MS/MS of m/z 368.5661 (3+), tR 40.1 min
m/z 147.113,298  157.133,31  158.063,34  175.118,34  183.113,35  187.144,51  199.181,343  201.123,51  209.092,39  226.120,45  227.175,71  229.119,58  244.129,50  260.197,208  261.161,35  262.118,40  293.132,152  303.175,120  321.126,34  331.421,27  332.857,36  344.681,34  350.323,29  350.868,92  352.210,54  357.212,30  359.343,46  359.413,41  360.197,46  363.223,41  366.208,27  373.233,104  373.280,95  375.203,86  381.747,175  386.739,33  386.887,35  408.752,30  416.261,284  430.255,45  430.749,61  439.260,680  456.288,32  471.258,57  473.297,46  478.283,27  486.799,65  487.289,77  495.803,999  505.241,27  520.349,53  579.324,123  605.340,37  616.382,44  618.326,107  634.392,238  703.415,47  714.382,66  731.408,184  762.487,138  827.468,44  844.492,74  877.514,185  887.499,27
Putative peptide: ILDKNFLIK, high, 99%
PTMs: none | Elemental formula: C53H90N12O13 | Precursor mass error: +1.3 ppm | Bond coverage: 8 of 8 | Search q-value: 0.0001 | Protein: Activating signal cointegrator 1 complex subunit 3 family 1 ASCC3L1, putative (TGME49_223390, S8G5E6) | Taxon: Toxoplasma gondii | Order not fixed by the main ion series: none
Labelled peaks:
m/z 147.113,298 [y(1)]  157.133,31 [?]  158.063,34 [?]  175.118,34 [?]  183.113,35 [?]  187.144,51 [y(3)++]  199.181,343 [a(2)]  201.123,51 [int(LD-CO)]  209.092,39 [?]  226.120,45 [?]  227.175,71 [b(2)]  229.119,58 [int(LD)]  244.129,50 [int(DK)]  260.197,208 [y(2)]  261.161,35 [int(FL)]  262.118,40 [int(NF)]  293.132,152 [?]  303.175,120 [?]  321.126,34 [?]  331.421,27 [?]  332.857,36 [?]  344.681,34 [?]  350.323,29 [?]  350.868,92 [?]  352.210,54 [?]  357.212,30 [int(LDK)]  359.343,46 [?]  359.413,41 [?]  360.197,46 [?]  363.223,41 [?]  366.208,27 [b(6)++]  373.233,104 [y(6)-NH3++]  373.280,95 [y(3)]  375.203,86 [int(NFL)]  381.747,175 [y(6)++]  386.739,33 [?]  386.887,35 [?]  408.752,30 [?]  416.261,284 [?]  430.255,45 [y(7)-H2O++]  430.749,61 [y(7)-NH3++]  439.260,680 [y(7)++]  456.288,32 [?]  471.258,57 [int(LDKN)]  473.297,46 [?]  478.283,27 [?]  486.799,65 [y(8)-H2O++]  487.289,77 [y(8)-NH3++]  495.803,999 [y(8)++]  505.241,27 [int(DKNF)]  520.349,53 [y(4)]  579.324,123 [?]  605.340,37 [?]  616.382,44 [?]  618.326,107 [?]  634.392,238 [y(5)]  703.415,47 [a(6)]  714.382,66 [b(6)-NH3]  731.408,184 [b(6)]  762.487,138 [y(6)]  827.468,44 [b(7)-NH3]  844.492,74 [b(7)]  877.514,185 [y(7)]  887.499,27 [?]

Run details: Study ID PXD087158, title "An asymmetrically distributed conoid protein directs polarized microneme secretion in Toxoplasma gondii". The origin of the sample is Toxoplasma gondii ME49. Sample conditions: extract: streptavidin enrichment of biotinylated proteins, in-gel tryptic digest. Digestion: trypsin.